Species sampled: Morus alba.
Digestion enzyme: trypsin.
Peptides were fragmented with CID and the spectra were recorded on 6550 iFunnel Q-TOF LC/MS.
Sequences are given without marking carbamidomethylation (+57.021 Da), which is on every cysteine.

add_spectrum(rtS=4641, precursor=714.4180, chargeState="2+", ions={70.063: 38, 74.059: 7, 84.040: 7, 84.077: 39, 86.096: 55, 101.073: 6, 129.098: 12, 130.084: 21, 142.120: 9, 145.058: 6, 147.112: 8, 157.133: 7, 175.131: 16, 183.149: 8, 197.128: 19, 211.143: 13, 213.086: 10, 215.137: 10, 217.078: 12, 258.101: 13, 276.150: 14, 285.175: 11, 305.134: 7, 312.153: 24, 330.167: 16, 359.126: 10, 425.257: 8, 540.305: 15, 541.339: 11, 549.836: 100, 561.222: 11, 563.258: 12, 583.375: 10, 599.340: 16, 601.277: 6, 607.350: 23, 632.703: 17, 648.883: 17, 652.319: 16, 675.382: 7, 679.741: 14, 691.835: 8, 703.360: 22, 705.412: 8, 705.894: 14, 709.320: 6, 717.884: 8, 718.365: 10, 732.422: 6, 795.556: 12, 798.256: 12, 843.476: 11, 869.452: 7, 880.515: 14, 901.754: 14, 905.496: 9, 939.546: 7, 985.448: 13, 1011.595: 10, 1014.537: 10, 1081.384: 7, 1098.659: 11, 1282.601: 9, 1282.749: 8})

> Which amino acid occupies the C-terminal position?
Residue: lysine (K).

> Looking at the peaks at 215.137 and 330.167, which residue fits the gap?
Taking the difference yields 115.030, in agreement with aspartate (D), residue mass 115.027.

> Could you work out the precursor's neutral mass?
In daltons, 1426.821, from (m/z − 1.00728) × 2.

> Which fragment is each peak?
147.112: y1 +K | 276.150: y2 +E | 1098.659: y9 | 549.836: y9^2 | 607.350: y10^2 +D | 215.137: b2 +LT | 330.167: b3 +D | 540.305: b5 +PI | 843.476: b7 +FR | 197.128: b2-H2O | 312.153: b3-H2O | 705.412: parent-H2O^2 | 705.894: parent-NH3^2 | 70.063: imm(P) | 74.059: imm(T) | 86.096: imm(L/I)

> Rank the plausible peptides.
LTDPIFRPLVEK, almost certain, 98%

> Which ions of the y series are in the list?
y1, y2, y9 and y10.

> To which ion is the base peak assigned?
m/z 549.836 represents y9^2, namely the last 9 residues (PIFRPLVEK), charge 2+.